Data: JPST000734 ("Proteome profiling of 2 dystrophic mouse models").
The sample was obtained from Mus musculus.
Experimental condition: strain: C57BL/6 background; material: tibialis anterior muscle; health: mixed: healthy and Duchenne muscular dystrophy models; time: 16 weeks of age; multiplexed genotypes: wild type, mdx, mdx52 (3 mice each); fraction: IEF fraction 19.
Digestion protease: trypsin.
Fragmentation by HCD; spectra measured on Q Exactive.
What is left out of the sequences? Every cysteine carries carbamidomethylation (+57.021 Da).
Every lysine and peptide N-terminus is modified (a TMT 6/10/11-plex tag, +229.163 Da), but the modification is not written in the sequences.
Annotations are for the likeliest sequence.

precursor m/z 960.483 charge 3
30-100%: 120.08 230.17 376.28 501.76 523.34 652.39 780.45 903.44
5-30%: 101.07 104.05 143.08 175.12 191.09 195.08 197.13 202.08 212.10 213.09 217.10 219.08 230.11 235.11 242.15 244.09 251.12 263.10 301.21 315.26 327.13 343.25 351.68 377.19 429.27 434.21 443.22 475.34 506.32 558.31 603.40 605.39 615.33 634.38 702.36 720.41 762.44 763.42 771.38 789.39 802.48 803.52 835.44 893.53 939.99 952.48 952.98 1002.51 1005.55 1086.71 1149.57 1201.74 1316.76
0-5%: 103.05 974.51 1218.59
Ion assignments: immonium Q = 101.07, immonium M = 104.05, immonium F = 120.08, int. SM-CO = 191.09, int. SN = 202.08, int. QT-H2O = 212.10, int. FS-H2O = 217.10, int. SM = 219.08, int. QT = 230.11, cleaved tag = 230.17, int. FS = 235.11, int. QI = 242.15, int. DQ = 244.09, int. FD = 263.10, b1 = 301.21, y1 = 376.28, b3 = 429.27, y2-NH3 = 506.32, y2 = 523.34, b4 = 558.31, b5 = 615.33, y3-H2O = 634.38, y3 = 652.39, b6 = 702.36, y4-H2O = 762.44, y4-NH3 = 763.42, b7-H2O = 771.38, y4 = 780.45, b7 = 789.39, y5 = 893.53, b8 = 903.44, a9 = 974.51, b9 = 1002.51, b10 = 1149.57, b11-H2O = 1218.59
Possible sequences:
  AGAEGSSNVFSMFDQTQIQEFK: 99%
Molecular formula: C121[13C]8H197N29[15N]2O41S
Calculated mass: 2878.4213 Da
Bonds covered: 14 of 21
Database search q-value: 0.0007
From protein: Myosin regulatory light chain 11 (Myl11, P97457)
Measured neutral mass: 2878.427 Da